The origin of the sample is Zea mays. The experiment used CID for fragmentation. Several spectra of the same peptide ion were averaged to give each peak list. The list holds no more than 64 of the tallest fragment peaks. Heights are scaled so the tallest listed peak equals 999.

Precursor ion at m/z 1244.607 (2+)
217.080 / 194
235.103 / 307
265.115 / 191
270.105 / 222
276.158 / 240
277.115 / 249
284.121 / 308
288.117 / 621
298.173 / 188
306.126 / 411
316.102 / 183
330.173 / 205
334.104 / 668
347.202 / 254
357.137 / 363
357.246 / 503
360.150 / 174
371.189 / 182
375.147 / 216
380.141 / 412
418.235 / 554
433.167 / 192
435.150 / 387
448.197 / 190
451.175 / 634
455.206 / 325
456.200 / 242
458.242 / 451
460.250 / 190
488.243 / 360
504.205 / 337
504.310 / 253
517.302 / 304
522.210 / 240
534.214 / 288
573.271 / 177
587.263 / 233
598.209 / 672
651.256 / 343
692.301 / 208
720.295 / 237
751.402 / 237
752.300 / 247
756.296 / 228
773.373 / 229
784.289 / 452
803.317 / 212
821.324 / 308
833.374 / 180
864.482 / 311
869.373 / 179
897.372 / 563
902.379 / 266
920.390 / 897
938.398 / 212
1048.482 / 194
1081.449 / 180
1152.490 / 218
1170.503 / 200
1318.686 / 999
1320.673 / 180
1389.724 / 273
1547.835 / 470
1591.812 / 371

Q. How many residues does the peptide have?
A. 22 residues.

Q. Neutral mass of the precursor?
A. 2487.199 Da, obtained as 2 × (m/z − 1.00728).

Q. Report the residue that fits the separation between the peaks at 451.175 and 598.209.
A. A gap of 147.034 fits methionine (M) with oxidation, residue mass 147.035.

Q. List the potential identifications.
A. YTDAM[Oxidation]WITTAPIEDISFVAATR
Confidence in the match: fairly confident
Runners-up: YTDAMW[Oxidation]ITTAPIEDISFVAATR, doubtful

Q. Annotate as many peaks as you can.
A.
ion	m/z
b2	265.12
internal-TDA-H2O	270.11
internal-TDA	288.12
y3-NH3	330.17
internal-DAM[Oxidation]	334.10
y3	347.20
internal-TTAP	371.19
b3	380.14
y4	418.24
b4-H2O	433.17
internal-TDAM[Oxidation]	435.15
b4	451.18
internal-PIED	455.21
y5	517.30
b5-CH4SO	534.21
b5	598.21
b6-CH4SO	720.30
y7	751.40
a6	756.30
b6	784.29
b7-CH4SO	833.37
y8	864.48
a7	869.37
b7	897.37
b9-H2O	1081.45
b10-H2O	1152.49
b10	1170.50
y12	1318.69
y13	1389.72
y15	1591.81

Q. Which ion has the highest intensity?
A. Ion: y12. m/z: 1318.686. Corresponds to the last 12 residues (PIEDISFVAATR), charge 1+.